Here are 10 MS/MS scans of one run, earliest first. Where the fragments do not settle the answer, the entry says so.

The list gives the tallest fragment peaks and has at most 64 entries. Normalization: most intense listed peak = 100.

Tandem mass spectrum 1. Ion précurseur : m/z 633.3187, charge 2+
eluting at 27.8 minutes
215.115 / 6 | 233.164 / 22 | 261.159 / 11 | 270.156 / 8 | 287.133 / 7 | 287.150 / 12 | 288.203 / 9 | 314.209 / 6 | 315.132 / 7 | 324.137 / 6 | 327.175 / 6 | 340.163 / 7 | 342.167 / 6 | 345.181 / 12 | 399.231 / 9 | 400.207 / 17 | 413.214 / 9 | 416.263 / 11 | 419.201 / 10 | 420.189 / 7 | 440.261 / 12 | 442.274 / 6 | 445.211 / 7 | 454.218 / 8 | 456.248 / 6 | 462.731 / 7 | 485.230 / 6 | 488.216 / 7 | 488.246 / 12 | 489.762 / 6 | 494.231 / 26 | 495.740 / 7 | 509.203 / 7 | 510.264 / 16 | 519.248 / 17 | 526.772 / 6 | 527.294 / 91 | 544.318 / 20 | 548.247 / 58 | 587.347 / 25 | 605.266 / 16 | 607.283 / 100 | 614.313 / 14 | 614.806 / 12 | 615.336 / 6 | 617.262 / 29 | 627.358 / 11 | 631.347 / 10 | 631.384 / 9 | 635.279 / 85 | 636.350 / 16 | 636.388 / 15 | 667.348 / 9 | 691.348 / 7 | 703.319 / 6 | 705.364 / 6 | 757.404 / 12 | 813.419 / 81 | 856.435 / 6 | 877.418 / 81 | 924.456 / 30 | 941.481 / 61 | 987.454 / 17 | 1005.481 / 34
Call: FLQGEM(ox)QQLR, probability 0.99
Modified residues: oxidation on M6
Molecular formula: C54H88N16O17S
Explained intensity: 41%
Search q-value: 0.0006
Assigned peaks: 233.164 a2, 261.159 b2, 288.203 y2, 315.132 internal QGE, 399.231 y3-17, 416.263 y3, 494.231 y8-18(2+), 527.294 y4-17, 544.318 y4, 627.358 y5-64, 691.348 y5, 813.419 y7-64, 877.418 y7, 941.481 y8-64, 987.454 y8-18, 1005.481 y8

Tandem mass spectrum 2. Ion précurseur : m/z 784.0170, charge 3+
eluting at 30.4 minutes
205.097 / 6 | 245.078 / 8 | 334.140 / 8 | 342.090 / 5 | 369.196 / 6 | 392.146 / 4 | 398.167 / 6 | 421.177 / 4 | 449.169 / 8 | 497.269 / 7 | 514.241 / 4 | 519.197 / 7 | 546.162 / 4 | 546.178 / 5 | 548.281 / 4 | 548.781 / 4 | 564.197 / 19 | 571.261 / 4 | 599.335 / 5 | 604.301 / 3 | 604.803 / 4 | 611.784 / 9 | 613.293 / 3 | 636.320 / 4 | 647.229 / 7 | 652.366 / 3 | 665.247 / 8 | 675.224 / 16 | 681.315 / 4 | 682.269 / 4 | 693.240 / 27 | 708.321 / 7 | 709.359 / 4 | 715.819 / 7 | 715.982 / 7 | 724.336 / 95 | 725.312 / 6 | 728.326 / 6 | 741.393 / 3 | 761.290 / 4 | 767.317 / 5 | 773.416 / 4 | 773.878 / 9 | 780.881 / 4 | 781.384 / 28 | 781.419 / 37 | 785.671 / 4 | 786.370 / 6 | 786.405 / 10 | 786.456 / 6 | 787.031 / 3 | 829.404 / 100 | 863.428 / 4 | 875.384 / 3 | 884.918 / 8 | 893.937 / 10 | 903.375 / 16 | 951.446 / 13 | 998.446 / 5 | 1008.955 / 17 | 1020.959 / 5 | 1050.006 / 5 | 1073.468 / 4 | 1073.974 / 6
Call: GFEDDEPLPQGDTQIHSDGHR, probability 0.99
Modified residues: none
Molecular formula: C98H144N30O38
Explained intensity: 64%
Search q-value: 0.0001
Assigned peaks: 205.097 b2, 245.078 internal ED, 334.140 b3, 369.196 y3, 392.146 internal FED, 398.167 internal PQGD, 449.169 b4, 546.178 b5-18, 564.197 b5, 571.261 y5, 611.784 y11(2+), 665.247 a6, 675.224 b6-18, 693.240 b6, 708.321 y6, 715.819 y13-17(2+), 724.336 y13(2+), 780.881 y14(2+), 829.404 y15(2+), 875.384 a8, 884.918 y16-18(2+), 893.937 y16(2+), 903.375 b8, 951.446 y17(2+), 1008.955 y18(2+), 1073.468 y19(2+), 1073.974 y19(2+) 13C

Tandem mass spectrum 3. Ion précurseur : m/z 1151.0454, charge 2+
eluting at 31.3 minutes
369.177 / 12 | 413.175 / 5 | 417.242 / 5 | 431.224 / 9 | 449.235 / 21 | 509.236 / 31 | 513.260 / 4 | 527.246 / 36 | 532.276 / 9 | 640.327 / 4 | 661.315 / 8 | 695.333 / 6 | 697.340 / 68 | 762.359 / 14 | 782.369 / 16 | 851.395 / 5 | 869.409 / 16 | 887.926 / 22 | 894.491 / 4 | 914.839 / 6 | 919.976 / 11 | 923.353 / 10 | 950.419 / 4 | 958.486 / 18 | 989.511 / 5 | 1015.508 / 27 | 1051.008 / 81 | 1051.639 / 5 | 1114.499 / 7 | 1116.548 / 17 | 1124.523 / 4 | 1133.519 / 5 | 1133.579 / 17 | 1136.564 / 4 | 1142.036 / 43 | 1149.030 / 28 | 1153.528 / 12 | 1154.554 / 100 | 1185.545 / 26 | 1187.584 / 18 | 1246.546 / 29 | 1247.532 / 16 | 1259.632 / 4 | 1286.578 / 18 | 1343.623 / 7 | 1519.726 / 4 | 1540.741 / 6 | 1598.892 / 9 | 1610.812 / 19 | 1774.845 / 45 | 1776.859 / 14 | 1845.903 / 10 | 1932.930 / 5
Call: AEPASAPASSSSAATGPVTEDEIR, probability 0.99
Modified residues: none
Molecular formula: C94H153N27O40
Explained intensity: 55%
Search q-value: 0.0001
Assigned peaks: 369.177 b4, 417.242 y3, 509.236 b6-18, 527.246 b6, 532.276 y4, 661.315 y5, 695.333 b8, 762.359 y6, 782.369 b9, 851.395 b10-18, 869.409 b10, 887.926 y18(2+), 958.486 y8, 1015.508 y9, 1051.008 y22(2+), 1114.499 b13, 1116.548 y10, 1142.036 precursor-18(2+), 1185.545 b14, 1187.584 y11, 1286.578 b15, 1343.623 b16, 1519.726 y15, 1774.845 y18, 1845.903 y19, 1932.930 y20

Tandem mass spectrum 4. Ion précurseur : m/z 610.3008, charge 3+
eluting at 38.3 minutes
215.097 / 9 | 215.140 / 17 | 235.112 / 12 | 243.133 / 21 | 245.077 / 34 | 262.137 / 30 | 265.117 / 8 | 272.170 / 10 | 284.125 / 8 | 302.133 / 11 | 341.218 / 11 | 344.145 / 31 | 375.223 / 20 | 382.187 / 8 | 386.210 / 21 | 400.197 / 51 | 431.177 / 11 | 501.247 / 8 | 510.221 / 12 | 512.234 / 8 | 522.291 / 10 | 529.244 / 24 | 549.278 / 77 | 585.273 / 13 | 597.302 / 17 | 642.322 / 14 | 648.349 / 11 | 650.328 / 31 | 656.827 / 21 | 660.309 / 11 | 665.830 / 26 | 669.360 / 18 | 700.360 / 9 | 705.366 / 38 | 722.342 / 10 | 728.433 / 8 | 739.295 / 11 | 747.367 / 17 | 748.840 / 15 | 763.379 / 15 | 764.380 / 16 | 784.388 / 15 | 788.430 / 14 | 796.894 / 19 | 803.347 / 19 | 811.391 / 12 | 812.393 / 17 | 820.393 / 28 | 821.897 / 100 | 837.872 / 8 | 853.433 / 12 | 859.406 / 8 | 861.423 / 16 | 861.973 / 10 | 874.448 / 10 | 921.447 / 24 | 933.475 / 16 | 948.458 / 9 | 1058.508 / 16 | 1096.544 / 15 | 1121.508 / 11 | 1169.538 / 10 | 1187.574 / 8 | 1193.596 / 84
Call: SVDEVIQHHDFFLDK, probability 0.99
Modified residues: none
Molecular formula: C83H121N21O26
Explained intensity: 31%
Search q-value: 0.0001
Assigned peaks: 262.137 y2, 284.125 b3-18, 302.133 b3, 341.218 internal VIQ, 344.145 internal VDE, 375.223 y3, 431.177 b4, 512.234 b5-18, 522.291 y4, 585.273 y9-17(2+), 650.328 y10(2+), 669.360 y5, 764.380 y12(2+), 784.388 y6, 821.897 y13(2+), 921.447 y7, 1058.508 y8, 1169.538 y9-17

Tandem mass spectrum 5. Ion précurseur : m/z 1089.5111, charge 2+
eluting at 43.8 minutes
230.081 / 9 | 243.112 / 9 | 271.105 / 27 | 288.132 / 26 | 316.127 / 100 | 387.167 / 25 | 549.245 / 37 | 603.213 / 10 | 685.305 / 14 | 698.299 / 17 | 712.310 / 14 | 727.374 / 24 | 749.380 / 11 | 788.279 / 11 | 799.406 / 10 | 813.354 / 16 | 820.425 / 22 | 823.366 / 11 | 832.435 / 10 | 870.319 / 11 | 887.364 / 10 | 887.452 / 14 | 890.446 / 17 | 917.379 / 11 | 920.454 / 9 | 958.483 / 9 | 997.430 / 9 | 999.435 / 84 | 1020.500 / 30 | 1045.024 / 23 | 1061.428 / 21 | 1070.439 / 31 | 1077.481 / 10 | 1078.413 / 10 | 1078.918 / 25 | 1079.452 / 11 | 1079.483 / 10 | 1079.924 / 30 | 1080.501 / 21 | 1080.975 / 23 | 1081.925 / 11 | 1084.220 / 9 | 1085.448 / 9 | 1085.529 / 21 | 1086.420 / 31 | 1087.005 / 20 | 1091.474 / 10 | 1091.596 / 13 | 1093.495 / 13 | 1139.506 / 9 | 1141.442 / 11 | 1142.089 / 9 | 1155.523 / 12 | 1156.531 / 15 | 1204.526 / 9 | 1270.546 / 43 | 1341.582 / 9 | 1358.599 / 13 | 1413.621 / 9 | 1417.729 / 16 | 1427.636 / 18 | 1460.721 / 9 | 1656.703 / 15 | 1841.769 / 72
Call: GASEEELNSQIEAAC(cam)TLVEK, probability 0.60; something unlisted, probability 0.40
Assigned peaks: 603.213 b6, 698.299 b7-18, 749.380 y6, 820.425 y7, 917.379 b9, 1020.500 y9, 1080.501 precursor-18(2+), 1270.546 b12-17, 1341.582 b13-17, 1358.599 b13

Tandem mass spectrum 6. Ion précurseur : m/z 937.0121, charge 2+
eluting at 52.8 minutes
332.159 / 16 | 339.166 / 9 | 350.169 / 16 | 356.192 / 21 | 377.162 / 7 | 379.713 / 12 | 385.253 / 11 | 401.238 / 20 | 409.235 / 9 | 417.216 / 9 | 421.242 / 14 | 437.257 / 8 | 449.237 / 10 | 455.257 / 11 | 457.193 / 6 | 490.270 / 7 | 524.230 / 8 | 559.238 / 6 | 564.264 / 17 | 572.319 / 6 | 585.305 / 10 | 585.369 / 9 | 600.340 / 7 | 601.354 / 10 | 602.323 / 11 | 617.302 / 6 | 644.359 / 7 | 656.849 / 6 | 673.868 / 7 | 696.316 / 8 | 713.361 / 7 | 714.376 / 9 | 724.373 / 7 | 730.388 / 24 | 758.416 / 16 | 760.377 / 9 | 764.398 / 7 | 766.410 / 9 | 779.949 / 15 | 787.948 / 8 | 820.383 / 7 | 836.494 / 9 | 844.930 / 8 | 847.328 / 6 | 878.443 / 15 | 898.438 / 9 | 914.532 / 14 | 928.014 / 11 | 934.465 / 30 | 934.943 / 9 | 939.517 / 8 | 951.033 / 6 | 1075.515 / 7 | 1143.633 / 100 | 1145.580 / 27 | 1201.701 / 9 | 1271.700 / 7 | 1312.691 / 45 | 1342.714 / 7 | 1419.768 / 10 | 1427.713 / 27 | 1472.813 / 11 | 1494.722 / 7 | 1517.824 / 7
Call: QNIVFQPPLGNFVLMR, probability 0.90
Modified residues: none
Molecular formula: C87H137N23O21S
Explained intensity: 28%
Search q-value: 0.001
Assigned peaks: 339.166 b3-17, 356.192 b3, 455.257 b4, 572.319 y10(2+), 585.305 b5-17, 602.323 b5, 713.361 b6-17, 730.388 b6, 928.014 precursor-18(2+), 1143.633 y10, 1271.700 y11, 1517.824 y13

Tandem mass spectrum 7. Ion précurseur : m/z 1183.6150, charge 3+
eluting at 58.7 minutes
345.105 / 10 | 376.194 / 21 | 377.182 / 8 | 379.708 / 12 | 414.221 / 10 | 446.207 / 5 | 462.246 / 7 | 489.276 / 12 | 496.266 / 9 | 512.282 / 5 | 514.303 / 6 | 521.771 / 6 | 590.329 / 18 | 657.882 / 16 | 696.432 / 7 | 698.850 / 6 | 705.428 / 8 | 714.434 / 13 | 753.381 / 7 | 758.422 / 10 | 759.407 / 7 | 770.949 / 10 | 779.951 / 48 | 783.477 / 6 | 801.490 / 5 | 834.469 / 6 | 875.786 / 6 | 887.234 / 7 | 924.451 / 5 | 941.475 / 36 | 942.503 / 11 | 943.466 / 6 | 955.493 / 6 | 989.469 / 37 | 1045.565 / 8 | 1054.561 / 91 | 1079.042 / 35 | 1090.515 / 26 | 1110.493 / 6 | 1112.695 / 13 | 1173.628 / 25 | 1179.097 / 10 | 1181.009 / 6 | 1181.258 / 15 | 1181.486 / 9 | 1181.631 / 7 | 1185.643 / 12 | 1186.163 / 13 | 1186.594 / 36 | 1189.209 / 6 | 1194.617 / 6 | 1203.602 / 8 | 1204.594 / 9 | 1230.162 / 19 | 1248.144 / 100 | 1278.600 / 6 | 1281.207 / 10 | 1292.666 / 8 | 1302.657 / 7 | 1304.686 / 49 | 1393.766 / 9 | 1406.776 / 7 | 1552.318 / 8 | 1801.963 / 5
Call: SNIMPADLVLPLQPSQVNSLEVITPETAETWR, probability 0.90
Modified residues: none
Molecular formula: C157H254N40O51S
Explained intensity: 42%
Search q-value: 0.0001
Assigned peaks: 446.207 b4, 462.246 y3, 924.451 b9-17, 941.475 b9, 989.469 y8, 1054.561 b10, 1079.042 y19(2+), 1090.515 y9, 1203.602 y10, 1248.144 y22(2+), 1304.686 y23(2+), 1552.318 y28(2+)

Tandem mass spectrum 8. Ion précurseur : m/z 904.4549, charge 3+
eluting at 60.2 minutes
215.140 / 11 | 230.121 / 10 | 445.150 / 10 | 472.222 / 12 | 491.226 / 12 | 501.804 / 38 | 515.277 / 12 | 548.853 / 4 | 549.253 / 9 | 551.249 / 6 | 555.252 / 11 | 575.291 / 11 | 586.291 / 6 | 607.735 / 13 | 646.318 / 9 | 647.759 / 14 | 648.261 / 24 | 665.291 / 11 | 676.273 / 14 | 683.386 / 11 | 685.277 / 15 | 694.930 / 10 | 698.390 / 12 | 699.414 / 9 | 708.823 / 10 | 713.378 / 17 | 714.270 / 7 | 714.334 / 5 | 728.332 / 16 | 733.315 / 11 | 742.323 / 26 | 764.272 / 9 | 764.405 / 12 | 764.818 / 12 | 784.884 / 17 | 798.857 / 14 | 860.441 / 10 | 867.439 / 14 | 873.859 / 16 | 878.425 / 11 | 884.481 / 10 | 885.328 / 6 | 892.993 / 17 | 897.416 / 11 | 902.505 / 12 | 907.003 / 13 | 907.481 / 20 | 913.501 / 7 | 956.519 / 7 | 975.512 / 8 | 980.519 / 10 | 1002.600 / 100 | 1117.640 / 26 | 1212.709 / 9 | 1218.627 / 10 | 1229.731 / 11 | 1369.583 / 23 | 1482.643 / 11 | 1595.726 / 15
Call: EDHGQESSLDDVGLLNPIELVLYR, probability 0.60; something unlisted, probability 0.40
Assigned peaks: 501.804 y8(2+), 647.759 b12-18(2+), 648.261 b12-17(2+), 676.273 b13-18(2+), 685.277 b13(2+), 733.315 b14-17(2+), 956.519 y17-17(2+), 1002.600 y8, 1212.709 y10-17, 1229.731 y10, 1482.643 b14, 1595.726 b15

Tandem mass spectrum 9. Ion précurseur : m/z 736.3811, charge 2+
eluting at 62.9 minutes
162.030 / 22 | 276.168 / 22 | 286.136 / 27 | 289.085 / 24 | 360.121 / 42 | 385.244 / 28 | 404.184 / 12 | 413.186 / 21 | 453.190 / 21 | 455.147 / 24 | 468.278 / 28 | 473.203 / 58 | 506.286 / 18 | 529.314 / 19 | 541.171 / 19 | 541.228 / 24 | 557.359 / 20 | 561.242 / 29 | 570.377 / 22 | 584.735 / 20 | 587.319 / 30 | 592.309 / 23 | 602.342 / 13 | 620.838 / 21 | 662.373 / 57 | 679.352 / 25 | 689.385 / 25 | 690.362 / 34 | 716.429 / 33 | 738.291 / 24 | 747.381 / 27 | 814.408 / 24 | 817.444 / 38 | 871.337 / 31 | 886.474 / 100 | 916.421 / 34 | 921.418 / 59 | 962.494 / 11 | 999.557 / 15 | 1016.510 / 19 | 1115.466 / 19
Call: (ac)-MDAILPVPVDGFR, probability 0.90
Modified residues: acetylation on the N-terminus
Molecular formula: C67H106N16O19S
Explained intensity: 23%
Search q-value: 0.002
Protein's organism: Arabidopsis thaliana
Assigned peaks: 289.085 b2, 360.121 b3, 473.203 b4, 690.362 y6, 886.474 y8, 999.557 y9

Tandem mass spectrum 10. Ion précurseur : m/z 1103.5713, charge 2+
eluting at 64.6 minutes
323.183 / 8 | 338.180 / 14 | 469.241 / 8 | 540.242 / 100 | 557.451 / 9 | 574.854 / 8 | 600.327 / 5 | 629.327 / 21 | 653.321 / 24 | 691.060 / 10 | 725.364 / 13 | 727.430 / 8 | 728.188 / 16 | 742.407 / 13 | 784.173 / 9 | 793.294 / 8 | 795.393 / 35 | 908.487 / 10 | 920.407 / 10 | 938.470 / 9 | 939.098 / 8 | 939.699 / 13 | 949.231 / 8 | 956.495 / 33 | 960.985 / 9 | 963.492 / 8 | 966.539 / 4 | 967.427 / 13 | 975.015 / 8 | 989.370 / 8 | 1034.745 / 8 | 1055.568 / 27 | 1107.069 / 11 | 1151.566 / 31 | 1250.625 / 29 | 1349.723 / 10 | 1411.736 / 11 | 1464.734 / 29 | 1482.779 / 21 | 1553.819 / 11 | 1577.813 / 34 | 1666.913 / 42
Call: ASAAQSLIDVVNEIAAISDYR, probability 0.99
Modified residues: none
Molecular formula: C95H156N26O34
Explained intensity: 69%
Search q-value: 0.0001
Assigned peaks: 338.180 y2, 540.242 y4, 629.327 b7, 653.321 y5, 742.407 b8, 795.393 y7, 908.487 y8, 956.495 b10, 1055.568 b11, 1151.566 y10, 1250.625 y11, 1349.723 y12, 1411.736 b14, 1464.734 y13, 1482.779 b15, 1553.819 b16, 1577.813 y14, 1666.913 b17

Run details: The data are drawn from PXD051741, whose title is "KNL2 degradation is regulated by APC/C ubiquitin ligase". The sample derives from Arabidopsis thaliana. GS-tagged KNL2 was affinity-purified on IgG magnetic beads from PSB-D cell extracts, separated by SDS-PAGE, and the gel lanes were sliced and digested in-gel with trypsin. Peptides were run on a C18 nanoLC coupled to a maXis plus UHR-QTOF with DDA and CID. Sample details: extract: IgG bead affinity purification, in-gel tryptic digest. For digestion, trypsin was used. The data come from maXis.